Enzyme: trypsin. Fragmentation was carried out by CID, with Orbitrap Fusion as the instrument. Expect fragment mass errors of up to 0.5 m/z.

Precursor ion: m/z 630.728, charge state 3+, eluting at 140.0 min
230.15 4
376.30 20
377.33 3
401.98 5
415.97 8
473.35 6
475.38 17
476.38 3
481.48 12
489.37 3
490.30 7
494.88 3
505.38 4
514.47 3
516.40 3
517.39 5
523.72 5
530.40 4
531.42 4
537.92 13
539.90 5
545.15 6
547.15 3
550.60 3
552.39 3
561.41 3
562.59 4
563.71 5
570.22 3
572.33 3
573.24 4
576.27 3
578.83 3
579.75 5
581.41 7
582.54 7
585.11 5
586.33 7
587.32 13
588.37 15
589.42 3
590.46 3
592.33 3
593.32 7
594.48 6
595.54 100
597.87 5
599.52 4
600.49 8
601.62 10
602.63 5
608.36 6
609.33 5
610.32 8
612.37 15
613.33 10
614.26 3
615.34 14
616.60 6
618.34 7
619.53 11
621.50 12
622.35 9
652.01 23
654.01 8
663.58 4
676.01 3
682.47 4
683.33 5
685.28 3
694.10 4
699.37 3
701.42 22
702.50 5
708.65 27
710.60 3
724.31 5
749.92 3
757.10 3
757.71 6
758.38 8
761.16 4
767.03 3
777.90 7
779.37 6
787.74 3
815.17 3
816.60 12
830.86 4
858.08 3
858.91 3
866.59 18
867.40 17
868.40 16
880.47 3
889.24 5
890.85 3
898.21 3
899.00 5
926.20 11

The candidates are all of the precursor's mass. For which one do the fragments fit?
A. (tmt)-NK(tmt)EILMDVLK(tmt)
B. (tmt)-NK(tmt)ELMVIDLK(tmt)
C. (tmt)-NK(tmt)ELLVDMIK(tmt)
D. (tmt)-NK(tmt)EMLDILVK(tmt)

D, which is (tmt)-NK(tmt)EMLDILVK(tmt).

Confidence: 99%
Identified fragments: 376.30: y_1 | 475.38: y_2 | 588.37: y_3 | 816.60: y_5 | 415.97: b_3^2 | 481.48: b_4^2 | 537.92: b_5^2 | 652.01: b_7^2 | 708.65: b_8^2 | 758.38: b_9^2 | 595.54: y_8^2 or b_6^2 | 701.42: b_2 or y_4 | 377.33: y_1 isotope | 476.38: y_2 isotope | 589.42: y_3 isotope